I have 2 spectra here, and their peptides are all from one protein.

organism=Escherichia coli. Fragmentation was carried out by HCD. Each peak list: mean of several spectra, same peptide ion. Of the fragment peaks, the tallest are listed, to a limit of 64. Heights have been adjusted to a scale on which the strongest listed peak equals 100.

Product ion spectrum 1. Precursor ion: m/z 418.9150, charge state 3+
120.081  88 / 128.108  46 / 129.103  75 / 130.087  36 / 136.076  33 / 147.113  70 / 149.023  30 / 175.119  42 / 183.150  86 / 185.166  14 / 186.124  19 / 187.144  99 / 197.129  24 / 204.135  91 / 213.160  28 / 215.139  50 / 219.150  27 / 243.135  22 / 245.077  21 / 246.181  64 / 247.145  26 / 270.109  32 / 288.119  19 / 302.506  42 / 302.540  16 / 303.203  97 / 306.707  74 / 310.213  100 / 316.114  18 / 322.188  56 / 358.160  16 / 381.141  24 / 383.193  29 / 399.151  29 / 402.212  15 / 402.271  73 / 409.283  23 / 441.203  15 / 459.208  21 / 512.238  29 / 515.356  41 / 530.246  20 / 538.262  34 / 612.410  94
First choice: TLEDAIPLVVGK
Probability: 99%
Alternative assignments: nothing close
What each peak is:
120.081  88 (unassigned) / 128.108  46 (unassigned) / 129.103  75 (y1-H2O) / 130.087  36 (y1-NH3) / 136.076  33 (unassigned) / 147.113  70 (y1) / 149.023  30 (unassigned) / 175.119  42 (unassigned) / 183.150  86 (unassigned) / 185.166  14 (int LV-CO) / 186.124  19 (y2-H2O) / 187.144  99 (a2) / 197.129  24 (b2-H2O) / 204.135  91 (y2) / 213.160  28 (int LV) / 215.139  50 (b2) / 219.150  27 (unassigned) / 243.135  22 (int LE) / 245.077  21 (int ED) / 246.181  64 (unassigned) / 247.145  26 (unassigned) / 270.109  32 (unassigned) / 288.119  19 (unassigned) / 302.506  42 (unassigned) / 302.540  16 (unassigned) / 303.203  97 (y3) / 306.707  74 (y6²⁺) / 310.213  100 (int PLV) / 316.114  18 (int EDA) / 322.188  56 (unassigned) / 358.160  16 (int LED) / 381.141  24 (unassigned) / 383.193  29 (unassigned) / 399.151  29 (unassigned) / 402.212  15 (unassigned) / 402.271  73 (y4) / 409.283  23 (int PLVV) / 441.203  15 (unassigned) / 459.208  21 (b4) / 512.238  29 (b5-H2O) / 515.356  41 (y5) / 530.246  20 (b5) / 538.262  34 (unassigned) / 612.410  94 (y6)

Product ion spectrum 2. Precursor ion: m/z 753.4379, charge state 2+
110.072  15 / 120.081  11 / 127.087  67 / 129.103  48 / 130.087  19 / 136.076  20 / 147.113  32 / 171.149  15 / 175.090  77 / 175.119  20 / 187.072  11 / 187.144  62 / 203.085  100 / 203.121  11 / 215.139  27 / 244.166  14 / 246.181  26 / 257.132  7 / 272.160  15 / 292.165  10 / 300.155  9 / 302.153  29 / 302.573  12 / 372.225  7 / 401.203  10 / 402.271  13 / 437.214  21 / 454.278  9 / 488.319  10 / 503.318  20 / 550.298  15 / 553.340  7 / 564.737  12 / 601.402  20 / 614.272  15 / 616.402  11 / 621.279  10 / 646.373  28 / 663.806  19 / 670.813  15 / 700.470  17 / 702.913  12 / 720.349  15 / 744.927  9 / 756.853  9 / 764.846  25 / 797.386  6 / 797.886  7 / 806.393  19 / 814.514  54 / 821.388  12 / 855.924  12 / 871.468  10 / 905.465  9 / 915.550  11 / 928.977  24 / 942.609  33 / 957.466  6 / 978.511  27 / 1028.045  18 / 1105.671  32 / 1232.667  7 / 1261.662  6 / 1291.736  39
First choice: TLGEYKNVLTLVR
Probability: 99%
Alternative assignments: nothing close
What each peak is:
110.072  15 (unassigned) / 120.081  11 (unassigned) / 127.087  67 (unassigned) / 129.103  48 (unassigned) / 130.087  19 (unassigned) / 136.076  20 (imm. Y) / 147.113  32 (unassigned) / 171.149  15 (unassigned) / 175.090  77 (unassigned) / 175.119  20 (y1) / 187.072  11 (unassigned) / 187.144  62 (a2) / 203.085  100 (unassigned) / 203.121  11 (unassigned) / 215.139  27 (b2) / 244.166  14 (a3) / 246.181  26 (unassigned) / 257.132  7 (unassigned) / 272.160  15 (b3) / 292.165  10 (unassigned) / 300.155  9 (int LGE) / 302.153  29 (unassigned) / 302.573  12 (unassigned) / 372.225  7 (unassigned) / 401.203  10 (b4) / 402.271  13 (unassigned) / 437.214  21 (unassigned) / 454.278  9 (unassigned) / 488.319  10 (y4) / 503.318  20 (unassigned) / 550.298  15 (unassigned) / 553.340  7 (y9²⁺) / 564.737  12 (unassigned) / 601.402  20 (y5) / 614.272  15 (unassigned) / 616.402  11 (unassigned) / 621.279  10 (unassigned) / 646.373  28 (y11²⁺) / 663.806  19 (unassigned) / 670.813  15 (unassigned) / 700.470  17 (y6) / 702.913  12 (y12²⁺) / 720.349  15 (unassigned) / 744.927  9 (precursor-NH3²⁺) / 756.853  9 (unassigned) / 764.846  25 (unassigned) / 797.386  6 (unassigned) / 797.886  7 (unassigned) / 806.393  19 (unassigned) / 814.514  54 (y7) / 821.388  12 (unassigned) / 855.924  12 (unassigned) / 871.468  10 (unassigned) / 905.465  9 (b8) / 915.550  11 (unassigned) / 928.977  24 (unassigned) / 942.609  33 (y8) / 957.466  6 (unassigned) / 978.511  27 (unassigned) / 1028.045  18 (unassigned) / 1105.671  32 (y9) / 1232.667  7 (unassigned) / 1261.662  6 (unassigned) / 1291.736  39 (y11)

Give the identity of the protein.
Glucarate dehydratase (gudD, P0AES2).

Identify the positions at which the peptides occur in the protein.
TLEDAIPLVVGK (64-75), TLGEYKNVLTLVR (76-88).

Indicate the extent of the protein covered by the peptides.
Covered residues: 25/446 (6%).